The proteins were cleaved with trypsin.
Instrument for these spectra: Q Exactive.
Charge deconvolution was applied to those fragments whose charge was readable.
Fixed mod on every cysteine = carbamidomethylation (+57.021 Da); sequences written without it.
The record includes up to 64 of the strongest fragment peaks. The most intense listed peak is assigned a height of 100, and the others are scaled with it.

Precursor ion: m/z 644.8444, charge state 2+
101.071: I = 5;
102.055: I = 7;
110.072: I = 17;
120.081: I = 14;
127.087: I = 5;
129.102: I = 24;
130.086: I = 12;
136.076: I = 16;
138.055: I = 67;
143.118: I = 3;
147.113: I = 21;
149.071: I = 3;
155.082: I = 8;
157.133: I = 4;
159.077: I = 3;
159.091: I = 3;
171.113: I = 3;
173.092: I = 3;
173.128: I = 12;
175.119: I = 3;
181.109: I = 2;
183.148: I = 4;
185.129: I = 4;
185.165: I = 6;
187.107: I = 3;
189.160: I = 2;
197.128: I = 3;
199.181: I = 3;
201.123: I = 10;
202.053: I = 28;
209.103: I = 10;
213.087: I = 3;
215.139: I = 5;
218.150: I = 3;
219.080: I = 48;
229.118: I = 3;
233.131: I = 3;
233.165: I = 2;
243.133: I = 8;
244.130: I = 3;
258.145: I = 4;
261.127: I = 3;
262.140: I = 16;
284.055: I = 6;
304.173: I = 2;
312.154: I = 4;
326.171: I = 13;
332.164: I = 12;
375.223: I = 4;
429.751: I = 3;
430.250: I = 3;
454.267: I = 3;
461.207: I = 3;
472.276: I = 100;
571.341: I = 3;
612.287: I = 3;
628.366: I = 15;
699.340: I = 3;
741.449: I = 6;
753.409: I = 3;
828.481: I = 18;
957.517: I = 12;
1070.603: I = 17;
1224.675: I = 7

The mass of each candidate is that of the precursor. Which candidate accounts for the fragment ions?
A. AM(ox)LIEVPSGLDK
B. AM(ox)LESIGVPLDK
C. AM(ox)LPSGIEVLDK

B: AM(ox)LESIGVPLDK. Matched b and y ions: 7 for A, 13 for B and 7 for C.

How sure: 99%
Assigned peaks: 102.055 = imm(E) | 129.102 = y1-H2O | 130.086 = y1-NH3 | 143.118 = int(IG-CO) | 147.113 = y1 | 155.082 = b2-CH4SO | 171.113 = int(IG) | 173.128 = int(SI-CO) | 197.128 = int(VP) | 201.123 = int(SI) | 215.139 = int(LE-CO) | 219.080 = b2 | 229.118 = int(LD) | 233.131 = int(M(ox)L-CO) | 243.133 = int(LE) | 244.130 = y2-H2O | 258.145 = int(SIG) | 261.127 = int(M(ox)L) | 262.140 = y2 | 326.171 = int(PLD) | 332.164 = b3 | 375.223 = y3 | 454.267 = y4-H2O | 461.207 = b4 | 472.276 = y4 | 571.341 = y5 | 628.366 = y6 | 741.449 = y7 | 753.409 = b8-CH4SO | 828.481 = y8 | 957.517 = y9 | 1070.603 = y10